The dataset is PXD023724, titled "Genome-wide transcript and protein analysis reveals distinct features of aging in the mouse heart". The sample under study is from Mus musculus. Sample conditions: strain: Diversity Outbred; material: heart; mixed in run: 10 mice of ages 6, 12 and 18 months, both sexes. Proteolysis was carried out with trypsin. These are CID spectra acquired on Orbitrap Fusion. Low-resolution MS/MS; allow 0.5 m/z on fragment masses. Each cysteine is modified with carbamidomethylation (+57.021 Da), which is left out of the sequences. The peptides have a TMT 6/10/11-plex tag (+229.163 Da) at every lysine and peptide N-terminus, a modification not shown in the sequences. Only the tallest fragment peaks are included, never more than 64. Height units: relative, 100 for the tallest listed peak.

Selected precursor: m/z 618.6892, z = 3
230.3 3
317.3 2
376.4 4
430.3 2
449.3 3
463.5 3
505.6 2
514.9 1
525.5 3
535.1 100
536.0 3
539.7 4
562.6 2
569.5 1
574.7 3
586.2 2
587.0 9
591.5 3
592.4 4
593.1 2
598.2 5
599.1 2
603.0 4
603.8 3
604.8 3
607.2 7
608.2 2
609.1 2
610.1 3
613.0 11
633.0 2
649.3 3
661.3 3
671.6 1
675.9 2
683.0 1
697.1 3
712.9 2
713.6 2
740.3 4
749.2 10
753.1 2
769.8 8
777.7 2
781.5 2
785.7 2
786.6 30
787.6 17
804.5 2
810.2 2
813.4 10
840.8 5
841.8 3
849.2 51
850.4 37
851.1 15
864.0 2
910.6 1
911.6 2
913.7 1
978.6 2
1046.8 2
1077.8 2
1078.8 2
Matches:
1) SIQLDGLVWGASK, carrying a sodium ion in place of a proton (+21.982 Da) at an undetermined site [40%]
2) something unlisted [60%]
Observed mass: 1853.046 Da
Fragment annotation: 376.4 (y1+), 591.5 (y4+), 592.4 (y9++), 613.0 (p-H2O+++)